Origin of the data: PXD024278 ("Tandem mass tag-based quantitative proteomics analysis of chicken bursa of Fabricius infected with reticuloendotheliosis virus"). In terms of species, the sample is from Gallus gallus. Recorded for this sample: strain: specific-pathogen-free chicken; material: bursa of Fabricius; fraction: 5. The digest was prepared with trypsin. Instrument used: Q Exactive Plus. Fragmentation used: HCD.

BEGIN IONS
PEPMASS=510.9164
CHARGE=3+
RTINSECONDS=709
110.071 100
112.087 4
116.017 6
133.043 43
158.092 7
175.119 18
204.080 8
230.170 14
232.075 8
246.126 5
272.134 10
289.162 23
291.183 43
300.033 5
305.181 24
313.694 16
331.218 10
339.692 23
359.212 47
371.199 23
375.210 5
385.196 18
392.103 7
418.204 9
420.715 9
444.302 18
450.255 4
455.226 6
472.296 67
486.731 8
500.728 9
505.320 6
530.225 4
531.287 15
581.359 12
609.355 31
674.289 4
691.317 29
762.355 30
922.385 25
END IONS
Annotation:
y1 +R	175.119
y2 +N	289.162
y3 +E	418.204
y4 +L	531.287
y5 +C(+57.02)	691.317
y6 +A	762.355
y7 +C(+57.02)	922.385
y8++ +H	530.225
b1 +(+229.16)-E	359.212
b2 +L	472.296
b3 +H	609.355
b3++	305.181
b4++ +C(+57.02)	385.196
b5++ +A	420.715
b6++ +C(+57.02)	500.728
y1-NH3	158.092
y2-NH3	272.134
y5-NH3	674.289
a1	331.218
a2	444.302
a3	581.359
internal-C(+57.02)A-CO	204.080
internal-C(+57.02)A	232.075
internal-C(+57.02)AC(+57.02)	392.103
immonium H	110.071
immonium R-NH3	112.087
immonium C(cam)	133.043
whole tag	230.170
Top candidate: (+229.16)-ELHC(+57.02)AC(+57.02)LENR (very strong)
PTMs: a TMT 6/10/11-plex tag on the N-terminus, carbamidomethylation on C4 and carbamidomethylation on C6
Calculated monoisotopic mass: 1529.7282 Da
Precursor error: -0.5 ppm
Share of listed intensity explained: 80%
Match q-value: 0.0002
Measured neutral mass: 1529.727 Da